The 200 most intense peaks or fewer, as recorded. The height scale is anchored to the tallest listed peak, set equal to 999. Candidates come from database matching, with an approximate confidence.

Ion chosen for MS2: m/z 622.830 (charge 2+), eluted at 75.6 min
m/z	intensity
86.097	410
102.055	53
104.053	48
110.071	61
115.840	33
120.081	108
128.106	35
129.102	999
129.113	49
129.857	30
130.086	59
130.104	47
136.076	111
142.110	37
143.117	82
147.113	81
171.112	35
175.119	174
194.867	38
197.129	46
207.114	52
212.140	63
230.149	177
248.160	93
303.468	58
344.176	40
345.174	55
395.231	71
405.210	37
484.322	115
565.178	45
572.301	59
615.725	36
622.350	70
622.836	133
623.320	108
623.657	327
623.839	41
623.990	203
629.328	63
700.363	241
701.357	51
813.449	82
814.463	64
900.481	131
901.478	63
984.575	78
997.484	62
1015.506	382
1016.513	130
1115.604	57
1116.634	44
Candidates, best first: {"TKDSIASFFTK": "99%"}
Calculated monoisotopic mass: 1243.6449 Da; Intensity explained: 57%; Cleavages seen: 9 of 10; Organism: Bacillus atrophaeus; Neutral mass: 1243.645 Da
Matched peaks:
imm. L/I	86.097
imm. F	120.081
y1-H2O	129.102
y1-NH3	130.086
y1	147.113
b2-H2O	212.140
b2	230.149
y2	248.160
b3	345.174
y3	395.231
y10^2+	572.301
y5	629.328
y6	700.363
y7	813.449
y8	900.481
y8 isotope	901.478
y9	1015.506
y9 isotope	1016.513

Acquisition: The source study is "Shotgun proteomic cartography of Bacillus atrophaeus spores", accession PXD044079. The specimen is from Bacillus atrophaeus ATCC 9372. Sample details: strain: ATCC 9372; material: spores; extract: SDS-PAGE single band, trypsin digest. Proteins were cut into peptides with trypsin. Note that the instrument was Q Exactive HF.